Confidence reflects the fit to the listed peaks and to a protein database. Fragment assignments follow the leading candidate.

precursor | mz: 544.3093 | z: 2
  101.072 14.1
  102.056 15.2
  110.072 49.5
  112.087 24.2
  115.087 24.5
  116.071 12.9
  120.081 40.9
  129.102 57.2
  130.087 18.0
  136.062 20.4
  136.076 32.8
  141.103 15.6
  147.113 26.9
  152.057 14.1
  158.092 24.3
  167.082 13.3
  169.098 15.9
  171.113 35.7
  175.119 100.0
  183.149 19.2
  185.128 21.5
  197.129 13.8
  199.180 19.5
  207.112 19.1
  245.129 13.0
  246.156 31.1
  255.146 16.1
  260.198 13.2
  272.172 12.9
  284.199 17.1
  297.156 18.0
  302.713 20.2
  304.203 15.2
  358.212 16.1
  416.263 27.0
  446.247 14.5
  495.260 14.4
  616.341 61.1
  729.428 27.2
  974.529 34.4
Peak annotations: 175.119: y1 +R; 416.263: y4 +AAV; 616.341: y6 +AE; 729.428: y7 +L; 974.529: y10 +GST; 171.113: b2 +IG; 158.092: y1-NH3; 102.056: imm(E); 112.087: imm(R-NH3)
Putative IDs:
* IGSTLAEAAVR | 0.99
Chemical formula: C46H82N14O16 | Mass error: +0.7 ppm | Source protein: Chaperone dnaK (NCU00692, Q7SHW2) | Residues: 522-532 | Organism: Neurospora crassa | Measured neutral mass: 1086.604 Da | Order not fixed by the main ion series: S3-T4, A6-E7, A8-V10

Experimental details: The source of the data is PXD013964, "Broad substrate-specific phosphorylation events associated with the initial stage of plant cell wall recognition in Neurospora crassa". Sample organism: Neurospora crassa. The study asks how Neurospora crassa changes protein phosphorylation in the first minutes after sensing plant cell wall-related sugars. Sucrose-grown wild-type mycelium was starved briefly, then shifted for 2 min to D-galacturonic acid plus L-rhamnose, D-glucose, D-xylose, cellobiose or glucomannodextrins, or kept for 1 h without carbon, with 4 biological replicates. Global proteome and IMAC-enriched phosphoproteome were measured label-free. Sample conditions: strain: FGSC 2489; genotype: wild type; medium: Vogel's salts, pre-grown on 2% sucrose; treatment: glucomannodextrins; dose: 2 mM; time: 2 minute; extract: IMAC phosphopeptide enrichment. The protease used was trypsin. For these measurements the instrument was Q Exactive.